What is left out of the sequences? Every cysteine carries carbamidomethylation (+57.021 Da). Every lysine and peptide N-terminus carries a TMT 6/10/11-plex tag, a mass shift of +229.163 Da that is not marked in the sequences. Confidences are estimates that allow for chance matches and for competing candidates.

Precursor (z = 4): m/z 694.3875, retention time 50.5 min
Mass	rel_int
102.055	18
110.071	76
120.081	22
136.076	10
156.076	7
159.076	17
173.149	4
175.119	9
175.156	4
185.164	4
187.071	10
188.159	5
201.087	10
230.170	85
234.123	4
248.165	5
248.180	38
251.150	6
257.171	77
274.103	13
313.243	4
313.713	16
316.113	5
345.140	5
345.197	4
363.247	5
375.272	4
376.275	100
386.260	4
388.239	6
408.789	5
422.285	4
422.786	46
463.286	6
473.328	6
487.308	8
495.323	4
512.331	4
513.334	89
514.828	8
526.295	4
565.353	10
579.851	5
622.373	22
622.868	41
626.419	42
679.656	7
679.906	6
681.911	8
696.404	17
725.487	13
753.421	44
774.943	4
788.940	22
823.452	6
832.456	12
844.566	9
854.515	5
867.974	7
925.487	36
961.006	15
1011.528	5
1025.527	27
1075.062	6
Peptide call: GTVKPSTN(deam)FNASADAEVLHK
Assignment confidence: favoured
Competing matches: GTVKPSTNFN(deam)ASADAEVLHK, outside chance
The site of the modification is ambiguous.
Measured neutral mass: 2773.521 Da
Labelled peaks (top candidate): 376.275 [y_1]; 513.334 [y_2]; 230.170 [cleaved tag]; 257.171 [y_2 2+]; 110.071 [immonium H]; 422.786 [b_4 2+]; 753.421 [b_10 2+]; 626.419 [y_3]; 622.868 [b_8 2+]; 925.487 [b_14 2+]; 1025.527 [b_16 2+]; 120.081 [immonium F]; 788.940 [b_11 2+]; 102.055 [immonium E]; 696.404 [b_9 2+]; 159.076 [int AS]; 313.713 [y_3 2+]; 961.006 [b_15 2+]; 725.487 [y_4]; 274.103 [int SAD]; 832.456 [b_12 2+]; 187.071 [int AD]; 565.353 [b_7 2+]; 201.087 [int AE]; 844.566 [b_4]; 514.828 [b_6 2+]; 487.308 [b_3]; 867.974 [b_13 2+]; 251.150 [int LH]; 463.286 [y_6 2+]; 823.452 [b_12-H2O 2+]; 388.239 [b_2]; 1075.062 [b_17 2+]; 363.247 [y_4 2+]; 316.113 [int DAE]; 345.140 [int ASAD]; 495.323 [y_2-H2O]

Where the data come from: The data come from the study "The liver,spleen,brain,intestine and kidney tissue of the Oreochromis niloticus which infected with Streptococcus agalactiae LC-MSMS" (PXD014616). Sample organism: Oreochromis niloticus niloticus. Conditions of this sample: fraction: 10. The proteins had been digested by trypsin. The instrument in this experiment was Q Exactive; ions were fragmented by HCD.